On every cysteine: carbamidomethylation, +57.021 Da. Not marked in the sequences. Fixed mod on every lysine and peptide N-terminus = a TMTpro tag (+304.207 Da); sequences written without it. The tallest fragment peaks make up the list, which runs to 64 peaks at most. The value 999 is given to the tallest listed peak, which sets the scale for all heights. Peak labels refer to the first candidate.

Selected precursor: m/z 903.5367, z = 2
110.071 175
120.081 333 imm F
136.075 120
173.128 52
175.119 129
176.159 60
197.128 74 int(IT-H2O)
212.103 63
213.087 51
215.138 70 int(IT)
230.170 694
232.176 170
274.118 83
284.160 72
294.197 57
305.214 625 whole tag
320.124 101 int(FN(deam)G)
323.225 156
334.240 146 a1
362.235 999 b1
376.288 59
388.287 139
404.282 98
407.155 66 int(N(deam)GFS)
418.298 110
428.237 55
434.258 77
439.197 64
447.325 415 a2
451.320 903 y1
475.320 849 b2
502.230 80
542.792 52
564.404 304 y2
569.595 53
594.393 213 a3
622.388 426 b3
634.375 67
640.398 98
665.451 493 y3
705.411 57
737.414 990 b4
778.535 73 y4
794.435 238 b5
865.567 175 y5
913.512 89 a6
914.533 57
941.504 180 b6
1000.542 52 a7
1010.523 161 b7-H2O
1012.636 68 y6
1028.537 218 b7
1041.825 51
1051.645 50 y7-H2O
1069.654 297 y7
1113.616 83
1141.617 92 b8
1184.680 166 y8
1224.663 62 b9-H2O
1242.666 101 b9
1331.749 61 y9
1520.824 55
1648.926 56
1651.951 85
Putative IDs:
1. GIFN(deam)GFSITLK, probability 99%
Modifications: deamidation on N4
Calculated monoisotopic mass: 1805.0584 Da
Precursor mass error: +0.2 ppm
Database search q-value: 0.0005
Protein match: Solute carrier family 25 member 3 (Slc25a3, Q8VEM8)
Species: Mus musculus
Precursor neutral mass: 1805.059 Da
Residues whose order the peaks leave open: none

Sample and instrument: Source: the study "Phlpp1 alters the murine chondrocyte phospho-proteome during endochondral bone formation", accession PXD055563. Species sampled: Mus musculus. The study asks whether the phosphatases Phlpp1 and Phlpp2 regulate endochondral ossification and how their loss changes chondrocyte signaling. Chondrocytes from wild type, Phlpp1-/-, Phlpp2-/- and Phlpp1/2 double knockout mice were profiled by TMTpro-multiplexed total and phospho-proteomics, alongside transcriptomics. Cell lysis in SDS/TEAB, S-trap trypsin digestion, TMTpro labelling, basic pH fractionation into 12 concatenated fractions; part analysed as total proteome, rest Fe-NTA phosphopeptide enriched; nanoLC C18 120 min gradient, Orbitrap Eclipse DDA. Experimental condition: material: chondrocytes; extract: total protein (unenriched); fraction: 08. The protease used was trypsin.